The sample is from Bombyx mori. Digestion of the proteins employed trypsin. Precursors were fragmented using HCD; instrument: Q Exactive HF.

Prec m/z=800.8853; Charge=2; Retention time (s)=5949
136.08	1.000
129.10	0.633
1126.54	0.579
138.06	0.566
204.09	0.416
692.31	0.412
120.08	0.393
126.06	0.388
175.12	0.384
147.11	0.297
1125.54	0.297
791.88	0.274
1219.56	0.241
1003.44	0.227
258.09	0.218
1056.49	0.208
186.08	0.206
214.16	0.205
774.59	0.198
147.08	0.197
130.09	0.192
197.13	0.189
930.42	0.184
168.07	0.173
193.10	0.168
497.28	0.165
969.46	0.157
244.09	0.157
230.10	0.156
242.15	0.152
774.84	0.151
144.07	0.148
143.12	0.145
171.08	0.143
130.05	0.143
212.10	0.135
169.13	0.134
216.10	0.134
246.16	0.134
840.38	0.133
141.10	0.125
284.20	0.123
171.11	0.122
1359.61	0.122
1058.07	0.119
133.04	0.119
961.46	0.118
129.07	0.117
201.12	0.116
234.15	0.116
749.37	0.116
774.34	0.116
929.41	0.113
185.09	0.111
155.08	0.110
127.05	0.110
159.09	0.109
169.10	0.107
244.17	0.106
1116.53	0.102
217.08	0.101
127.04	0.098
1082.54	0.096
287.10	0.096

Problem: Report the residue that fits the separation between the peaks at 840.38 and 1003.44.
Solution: Spacing 163.06 -> tyrosine (Y), residue mass 163.06.

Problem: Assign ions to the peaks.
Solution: {"y1-18": 129.10, "y1-17": 130.09, "immonium Y": 136.08, "y1": 147.11, "a2": 214.16, "y2": 234.15, "b2": 242.15, "parent-18^2": 791.88, "y7": 840.38, "y8": 1003.44, "y9": 1116.53, "y11": 1359.61}

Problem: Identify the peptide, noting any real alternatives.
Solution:
* QLNELYEQYGESK (very strong)

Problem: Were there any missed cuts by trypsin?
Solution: It has none.

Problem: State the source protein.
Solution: Glutathione peroxidase (gpx, Q4H1F9), residues 85 to 97.